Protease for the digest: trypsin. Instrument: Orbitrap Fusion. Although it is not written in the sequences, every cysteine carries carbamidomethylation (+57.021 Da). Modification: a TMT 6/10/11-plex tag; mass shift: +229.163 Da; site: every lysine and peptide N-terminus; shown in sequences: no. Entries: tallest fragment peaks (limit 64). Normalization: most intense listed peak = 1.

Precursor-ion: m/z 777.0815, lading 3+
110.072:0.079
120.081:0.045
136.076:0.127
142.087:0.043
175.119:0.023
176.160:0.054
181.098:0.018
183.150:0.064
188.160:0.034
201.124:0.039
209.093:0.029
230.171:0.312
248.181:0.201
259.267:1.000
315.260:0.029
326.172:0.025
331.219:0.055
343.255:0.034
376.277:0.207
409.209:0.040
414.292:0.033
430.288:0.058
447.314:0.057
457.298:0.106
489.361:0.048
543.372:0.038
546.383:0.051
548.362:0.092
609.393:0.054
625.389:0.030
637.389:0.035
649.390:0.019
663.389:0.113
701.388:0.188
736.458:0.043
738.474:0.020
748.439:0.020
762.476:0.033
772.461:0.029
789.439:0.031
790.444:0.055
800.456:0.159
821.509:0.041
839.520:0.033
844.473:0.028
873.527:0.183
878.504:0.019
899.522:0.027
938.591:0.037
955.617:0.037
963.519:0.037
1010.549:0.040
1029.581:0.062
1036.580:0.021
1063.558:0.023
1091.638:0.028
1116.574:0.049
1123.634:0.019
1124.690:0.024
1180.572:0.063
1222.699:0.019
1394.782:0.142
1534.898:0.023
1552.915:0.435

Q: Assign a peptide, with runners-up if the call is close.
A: LNPM(ox)VYCGLYPIDTAK, confident, 99%

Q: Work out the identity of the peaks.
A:
  136.076 immonium Y
  230.171 whole tag
  315.260 a1
  326.172 internal PID
  343.255 b1
  376.277 y1
  430.288 y2-NH3
  447.314 y2
  457.298 b2
  548.362 y3
  637.389 b4-CH4SO
  663.389 y4
  701.388 b4
  736.458 b5-CH4SO
  772.461 a5
  800.456 b5
  873.527 y6
  899.522 b6-CH4SO
  963.519 b6
  1116.574 b8-CH4SO
  1180.572 b8
Probably mixed in: TVIMDLCIK (2+), giving y2 489.361, b3 543.372, y3 649.390, y4 762.476, b5 789.439